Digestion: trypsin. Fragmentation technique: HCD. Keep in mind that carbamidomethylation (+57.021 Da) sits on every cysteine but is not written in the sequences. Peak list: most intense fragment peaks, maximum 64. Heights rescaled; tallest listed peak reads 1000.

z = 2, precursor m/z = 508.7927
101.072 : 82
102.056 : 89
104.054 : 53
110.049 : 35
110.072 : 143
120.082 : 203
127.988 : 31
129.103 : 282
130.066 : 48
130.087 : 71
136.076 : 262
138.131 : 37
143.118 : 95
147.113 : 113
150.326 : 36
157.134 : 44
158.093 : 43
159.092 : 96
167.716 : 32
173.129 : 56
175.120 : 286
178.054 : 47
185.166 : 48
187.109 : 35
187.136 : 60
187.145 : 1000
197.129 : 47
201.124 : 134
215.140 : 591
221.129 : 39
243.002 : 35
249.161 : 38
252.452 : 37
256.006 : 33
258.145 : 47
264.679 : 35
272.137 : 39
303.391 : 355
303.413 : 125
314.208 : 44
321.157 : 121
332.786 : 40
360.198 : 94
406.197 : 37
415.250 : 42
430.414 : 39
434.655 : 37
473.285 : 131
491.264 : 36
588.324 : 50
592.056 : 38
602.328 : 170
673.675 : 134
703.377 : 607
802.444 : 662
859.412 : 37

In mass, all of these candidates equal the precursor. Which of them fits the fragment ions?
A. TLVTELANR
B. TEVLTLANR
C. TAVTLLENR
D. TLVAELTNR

A
Matched b and y ion counts: 8 for A, 3 for B, 1 for C and 5 for D.

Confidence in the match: almost certain
Fragment matches: E immonium = 102.06, y1-NH3+ = 158.09, int. VT-CO = 173.13, y1+ = 175.12, a2+ = 187.15, b2-H2O+ = 197.13, int. VT = 201.12, b2+ = 215.14, y2-NH3+ = 272.14, b3+ = 314.21, y3+ = 360.20, y4+ = 473.29, y5+ = 602.33, y6+ = 703.38, y7+ = 802.44